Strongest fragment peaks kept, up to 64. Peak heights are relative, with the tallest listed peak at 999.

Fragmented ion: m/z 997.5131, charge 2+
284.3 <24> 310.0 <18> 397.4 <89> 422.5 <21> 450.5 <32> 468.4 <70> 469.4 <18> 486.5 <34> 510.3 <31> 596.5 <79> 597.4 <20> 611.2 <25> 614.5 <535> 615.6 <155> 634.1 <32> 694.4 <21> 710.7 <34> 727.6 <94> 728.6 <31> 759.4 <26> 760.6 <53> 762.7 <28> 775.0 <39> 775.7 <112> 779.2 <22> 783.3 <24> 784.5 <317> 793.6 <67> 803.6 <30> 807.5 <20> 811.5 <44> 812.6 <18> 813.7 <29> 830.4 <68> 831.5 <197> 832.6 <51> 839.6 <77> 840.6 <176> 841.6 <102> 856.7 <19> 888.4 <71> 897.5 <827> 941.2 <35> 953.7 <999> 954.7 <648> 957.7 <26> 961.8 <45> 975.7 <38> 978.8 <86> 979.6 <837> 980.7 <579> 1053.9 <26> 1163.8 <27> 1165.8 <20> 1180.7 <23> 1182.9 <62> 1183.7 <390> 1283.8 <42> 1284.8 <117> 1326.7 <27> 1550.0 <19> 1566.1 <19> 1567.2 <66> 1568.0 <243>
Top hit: LSPEPWTPETGLVTDAFK[Label:13C(6)] 80%
Measured neutral mass: 1993.012 Da
Peak assignments:
486.5: y4
856.7: y8
957.7: y9
1183.7: y11
1284.8: y12
1568.0: y14
784.5: y14++
897.5: y16++
941.2: y17++
811.5: b7
468.4: y4-H2O
839.6: y8-NH3
1165.8: y11-H2O
775.7: y14-H2O++
793.6: b7-H2O
783.3: a7
812.6: b7 M+1

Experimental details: Sample source (organism): Mus musculus. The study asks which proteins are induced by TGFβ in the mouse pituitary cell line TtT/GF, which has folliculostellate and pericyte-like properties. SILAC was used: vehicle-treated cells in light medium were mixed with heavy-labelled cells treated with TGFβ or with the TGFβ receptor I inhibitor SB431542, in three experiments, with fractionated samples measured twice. The sample: strain: TtT/GF; material: cultured cells; silac mix: vehicle (light) and TGFβ (heavy); fraction: fraction 2. The protease here was trypsin. Data were collected on LTQ Orbitrap. Fragment tolerance: 0.5 m/z.